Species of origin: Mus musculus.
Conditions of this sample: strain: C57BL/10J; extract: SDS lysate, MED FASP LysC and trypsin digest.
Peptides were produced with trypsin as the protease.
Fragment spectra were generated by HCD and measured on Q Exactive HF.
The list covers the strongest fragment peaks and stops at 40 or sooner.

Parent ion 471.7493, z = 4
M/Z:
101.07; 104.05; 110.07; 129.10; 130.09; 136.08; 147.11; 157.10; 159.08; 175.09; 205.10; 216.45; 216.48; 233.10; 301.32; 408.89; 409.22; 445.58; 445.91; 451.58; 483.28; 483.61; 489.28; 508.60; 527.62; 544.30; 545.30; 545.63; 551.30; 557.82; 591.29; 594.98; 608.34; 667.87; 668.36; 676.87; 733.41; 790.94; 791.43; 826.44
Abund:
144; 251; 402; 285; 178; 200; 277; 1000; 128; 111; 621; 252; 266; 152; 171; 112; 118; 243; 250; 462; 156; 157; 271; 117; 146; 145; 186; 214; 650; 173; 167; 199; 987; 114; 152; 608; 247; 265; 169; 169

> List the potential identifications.
TMADLHTARLENERVK
Certainty: 99%

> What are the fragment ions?
y10(2+) = 608.34 | y14(3+) = 551.30 | a2 = 205.10 | y11(2+) = 676.87 | y11(3+) = 451.58 | immonium H = 110.07 | y1-H2O = 129.10 | y1 = 147.11 | y12(3+) = 489.28 | immonium M = 104.05 | y12(2+) = 733.41 | y15(3+) = 594.98 | y1-NH3 = 130.09 | y9(2+) = 557.82 | y14(2+) = 826.44 | y11-NH3(2+) = 668.36 | b2 = 233.10 | y13(3+) = 527.62 | y11-H2O(2+) = 667.87

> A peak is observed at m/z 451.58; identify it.
Ion y11(3+) is the peak at m/z 451.58: the last 11 residues (HTARLENERVK), charge 3+.

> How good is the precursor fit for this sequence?
Using the theoretical m/z of 471.7494, one obtains an error of -0.1 ppm.

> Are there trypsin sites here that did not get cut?
2, located after R9 and R14.

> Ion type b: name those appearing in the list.
b2.